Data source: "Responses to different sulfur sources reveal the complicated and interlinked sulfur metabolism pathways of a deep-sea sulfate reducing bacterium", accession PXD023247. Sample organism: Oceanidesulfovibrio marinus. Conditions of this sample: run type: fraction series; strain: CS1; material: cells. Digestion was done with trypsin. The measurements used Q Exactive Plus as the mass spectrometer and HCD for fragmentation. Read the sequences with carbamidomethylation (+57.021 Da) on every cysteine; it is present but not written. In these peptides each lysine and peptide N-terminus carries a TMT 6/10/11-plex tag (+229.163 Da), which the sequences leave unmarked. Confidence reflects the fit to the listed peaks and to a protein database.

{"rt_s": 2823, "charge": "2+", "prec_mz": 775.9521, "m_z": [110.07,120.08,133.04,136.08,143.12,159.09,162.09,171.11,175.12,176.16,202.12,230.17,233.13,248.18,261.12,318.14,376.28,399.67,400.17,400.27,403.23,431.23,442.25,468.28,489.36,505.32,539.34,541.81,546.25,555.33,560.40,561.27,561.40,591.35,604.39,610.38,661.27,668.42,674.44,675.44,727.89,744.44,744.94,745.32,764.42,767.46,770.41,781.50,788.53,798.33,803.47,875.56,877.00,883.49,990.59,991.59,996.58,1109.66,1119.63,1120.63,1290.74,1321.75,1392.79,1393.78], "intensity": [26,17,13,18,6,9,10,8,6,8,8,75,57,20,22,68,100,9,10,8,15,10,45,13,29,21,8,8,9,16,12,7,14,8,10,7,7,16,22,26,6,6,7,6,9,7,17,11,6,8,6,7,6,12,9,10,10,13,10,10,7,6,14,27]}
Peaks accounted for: {"376.28": "y1", "230.17": "whole tag", "442.25": "b2", "136.08": "imm Y", "770.41": "y4", "668.42": "b4", "555.33": "b3", "133.04": "imm C(cam)", "1109.66": "y7", "883.49": "y5", "781.50": "b5", "996.58": "y6", "539.34": "y2", "610.38": "y3"}
Proposed peptide: PDILICAYK
Probability correct: 0.99
Next best: none found
Modifications: only the fixed ones
Elemental formula: C66[13C]8H121N13[15N]2O18S
Theoretical neutral mass: 1549.8944 Da
Share of listed intensity explained: 35%
Bond coverage: 7 of 8
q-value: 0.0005
Neutral mass: 1549.890 Da
Order not fixed by the main ion series: P1-D2